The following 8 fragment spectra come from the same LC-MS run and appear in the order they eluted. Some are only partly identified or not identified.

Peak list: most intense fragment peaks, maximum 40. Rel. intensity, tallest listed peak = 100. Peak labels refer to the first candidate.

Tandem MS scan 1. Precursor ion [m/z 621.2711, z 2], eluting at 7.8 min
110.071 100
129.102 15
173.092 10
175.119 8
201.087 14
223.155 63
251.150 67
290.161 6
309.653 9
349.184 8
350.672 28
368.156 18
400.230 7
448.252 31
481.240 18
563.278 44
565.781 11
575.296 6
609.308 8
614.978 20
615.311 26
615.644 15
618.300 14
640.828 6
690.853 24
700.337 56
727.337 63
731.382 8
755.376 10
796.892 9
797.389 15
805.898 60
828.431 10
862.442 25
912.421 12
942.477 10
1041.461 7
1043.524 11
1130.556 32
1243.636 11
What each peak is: 173.092 (a2), 175.119 (y1), 201.087 (b2), 400.230 (y3), 727.337 (y6), 912.421 (y8), 1041.461 (y9)
Assignment: AEEGQPDDQPR
How sure: moderate, 80%

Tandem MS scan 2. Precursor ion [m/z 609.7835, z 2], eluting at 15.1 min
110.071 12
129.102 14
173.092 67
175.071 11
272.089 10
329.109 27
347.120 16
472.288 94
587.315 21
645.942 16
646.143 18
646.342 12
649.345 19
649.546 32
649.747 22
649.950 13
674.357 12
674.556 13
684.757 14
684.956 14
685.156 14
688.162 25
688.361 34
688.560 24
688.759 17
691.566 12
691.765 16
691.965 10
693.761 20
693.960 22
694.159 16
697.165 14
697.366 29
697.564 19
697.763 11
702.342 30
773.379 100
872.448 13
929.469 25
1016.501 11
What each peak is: 175.071 (a2), 272.089 (b3-H2O), 329.109 (b4-H2O), 347.120 (b4), 472.288 (y4), 587.315 (y5), 702.342 (y6), 773.379 (y7), 872.448 (y8), 929.469 (y9), 1016.501 (y10)
Assignment: DSSGVADDPSLR
How sure: very strong, 99%
Intensity explained: 39%; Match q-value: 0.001; Protein match: Redoxin domain protein (Amuc_0378, B2UNA5); Peptide ends: one end was not made by the enzyme

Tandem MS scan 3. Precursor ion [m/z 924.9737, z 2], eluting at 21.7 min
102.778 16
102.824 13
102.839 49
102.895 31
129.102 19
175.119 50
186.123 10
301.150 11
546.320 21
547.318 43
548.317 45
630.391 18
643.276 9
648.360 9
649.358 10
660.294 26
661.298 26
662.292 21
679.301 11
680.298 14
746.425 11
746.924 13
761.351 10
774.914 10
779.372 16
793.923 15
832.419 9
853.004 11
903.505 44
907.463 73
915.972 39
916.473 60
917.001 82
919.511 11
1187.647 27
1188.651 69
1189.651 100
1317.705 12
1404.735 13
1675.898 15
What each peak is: 175.119 (y1), 186.123 (b2), 301.150 (b3), 630.391 (y5), 643.276 (b7-NH3), 660.294 (b7), 661.298 (b7 M+1), 1187.647 (y10), 1188.651 (y10 M+1), 1189.651 (y10 M+2)
Assignment: GKDGSSQPMTLDVKLDR at M+2
How sure: moderate, 80%

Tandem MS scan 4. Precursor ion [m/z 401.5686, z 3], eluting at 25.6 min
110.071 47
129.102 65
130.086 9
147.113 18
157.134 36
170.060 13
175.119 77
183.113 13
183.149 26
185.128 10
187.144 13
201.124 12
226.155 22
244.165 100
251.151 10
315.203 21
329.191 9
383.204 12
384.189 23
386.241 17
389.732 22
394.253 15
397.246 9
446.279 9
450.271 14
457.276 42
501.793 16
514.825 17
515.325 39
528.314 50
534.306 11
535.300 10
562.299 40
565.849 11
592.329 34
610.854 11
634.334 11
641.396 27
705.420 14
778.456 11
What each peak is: 110.071 (immonium H), 129.102 (y1-H2O), 130.086 (y1-NH3), 147.113 (y1), 157.134 (int IA-CO), 185.128 (int IA), 201.124 (a2), 226.155 (y2-H2O), 244.165 (y2), 251.151 (int LH), 315.203 (y3), 329.191 (b6-H2O²⁺), 386.241 (y4), 389.732 (y8²⁺), 446.279 (y9²⁺), 457.276 (y5), 528.314 (y6), 534.306 (a5), 562.299 (b5), 641.396 (y7), 778.456 (y8)
Assignment: DLT[Dehydrated]LHIAAAAPK
How sure: moderate, 70%
Lower-ranked matches: D[Dehydrated]LTLHIAAAAPK, very weak, 20%
Same sequence; the site is what is uncertain.
Protein match: Elongation factor Ts (tsf, B2UPX5)

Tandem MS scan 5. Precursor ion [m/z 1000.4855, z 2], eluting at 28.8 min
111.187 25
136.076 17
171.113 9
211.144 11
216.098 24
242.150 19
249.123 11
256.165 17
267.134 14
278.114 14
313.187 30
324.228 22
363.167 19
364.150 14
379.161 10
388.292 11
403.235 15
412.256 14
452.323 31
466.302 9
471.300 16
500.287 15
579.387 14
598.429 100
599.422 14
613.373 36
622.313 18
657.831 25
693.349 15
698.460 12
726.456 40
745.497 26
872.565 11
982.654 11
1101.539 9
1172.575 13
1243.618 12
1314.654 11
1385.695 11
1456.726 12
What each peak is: 136.076 (immonium Y), 171.113 (b2), 242.150 (b3), 249.123 (y2-H2O), 267.134 (y2), 313.187 (b4), 363.167 (y3-H2O), 364.150 (y3-NH3), 379.161 (int YNT), 412.256 (b5), 622.313 (b13²⁺), 657.831 (b14²⁺), 693.349 (b15²⁺), 1101.539 (b11), 1172.575 (b12), 1243.618 (b13), 1314.654 (b14), 1385.695 (b15), 1456.726 (b16)
Assignment: VAAAVETSDKEAAAAAYNTF
How sure: very strong, 99%
Intensity explained: 37%; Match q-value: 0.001; Protein match: Small ribosomal subunit protein bS20 (rpsT, B2UM23); Peptide ends: one end was not made by the enzyme

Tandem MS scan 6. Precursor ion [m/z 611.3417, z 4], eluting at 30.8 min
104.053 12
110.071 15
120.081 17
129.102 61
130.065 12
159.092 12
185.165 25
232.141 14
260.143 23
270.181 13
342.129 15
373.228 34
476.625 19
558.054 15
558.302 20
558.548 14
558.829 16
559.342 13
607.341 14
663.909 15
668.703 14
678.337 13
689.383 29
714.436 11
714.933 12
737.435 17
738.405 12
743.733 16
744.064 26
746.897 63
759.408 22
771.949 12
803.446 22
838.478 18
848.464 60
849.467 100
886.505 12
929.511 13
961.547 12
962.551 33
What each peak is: 104.053 (immonium M), 185.165 (a2), 232.141 (y2), 476.625 (y13³⁺), 558.054 (y20⁴⁺), 558.302 (y20⁴⁺ M+1), 558.548 (y20⁴⁺ M+2), 663.909 (y12²⁺), 714.436 (y13²⁺), 714.933 (y13²⁺ M+1), 743.733 (y20³⁺), 744.064 (y20³⁺ M+1), 771.949 (y14²⁺)
Assignment: LVPEDLTMDTPLPPARIPRPGR at M+1
How sure: weak, 60%

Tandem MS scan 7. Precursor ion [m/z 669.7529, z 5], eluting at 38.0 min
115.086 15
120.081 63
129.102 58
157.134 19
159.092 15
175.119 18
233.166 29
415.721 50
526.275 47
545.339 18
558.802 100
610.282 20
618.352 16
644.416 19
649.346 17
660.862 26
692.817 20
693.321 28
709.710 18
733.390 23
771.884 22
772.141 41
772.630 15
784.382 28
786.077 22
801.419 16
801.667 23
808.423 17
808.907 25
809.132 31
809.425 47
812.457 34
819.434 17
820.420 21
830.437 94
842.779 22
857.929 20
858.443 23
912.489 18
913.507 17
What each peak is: 115.086 (a2), 120.081 (immonium F), 159.092 (immonium W), 175.119 (y1), 545.339 (y4), 610.282 (b6), 644.416 (y5), 709.710 (y18³⁺), 809.425 (y14²⁺), 820.420 (b8), 912.489 (y24³⁺)
Assignment: AAGC[Propionamide]HVPLVADIHFKPDAAMEAAKWVEKIR
How sure: very weak, 35%

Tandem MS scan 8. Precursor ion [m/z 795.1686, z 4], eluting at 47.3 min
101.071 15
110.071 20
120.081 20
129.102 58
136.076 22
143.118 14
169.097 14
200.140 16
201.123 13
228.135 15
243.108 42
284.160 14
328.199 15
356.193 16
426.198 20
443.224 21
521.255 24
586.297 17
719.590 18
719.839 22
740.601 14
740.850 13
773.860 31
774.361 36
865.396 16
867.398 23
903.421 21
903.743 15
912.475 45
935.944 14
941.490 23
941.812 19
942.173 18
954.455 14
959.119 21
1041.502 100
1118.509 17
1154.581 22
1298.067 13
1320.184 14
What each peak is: 101.071 (a2), 129.102 (y1-H2O), 243.108 (b3), 328.199 (a4), 356.193 (b4), 426.198 (b5-NH3), 443.224 (b5), 521.255 (y9²⁺), 586.297 (y5), 912.475 (y25³⁺), 941.490 (y26³⁺), 1041.502 (y9), 1154.581 (y10)
Assignment: GANLSPSAQNDLEVAKIMALIPDKDWN[Ammonia-loss]GVK
How sure: very weak, 35%

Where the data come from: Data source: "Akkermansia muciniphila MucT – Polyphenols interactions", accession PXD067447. Derived from Akkermansia muciniphila ATCC BAA-835. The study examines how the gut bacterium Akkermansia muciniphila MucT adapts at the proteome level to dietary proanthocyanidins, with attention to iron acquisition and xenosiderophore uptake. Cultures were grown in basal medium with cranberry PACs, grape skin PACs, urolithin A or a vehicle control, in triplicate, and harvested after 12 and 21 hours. Sample conditions: strain: MucT (ATCC BAA-835); material: cells; medium: basal medium; treatment: vehicle control; time: 12 h. The proteins were cleaved with trypsin. Fragmentation by HCD; spectra measured on Orbitrap Exploris 480.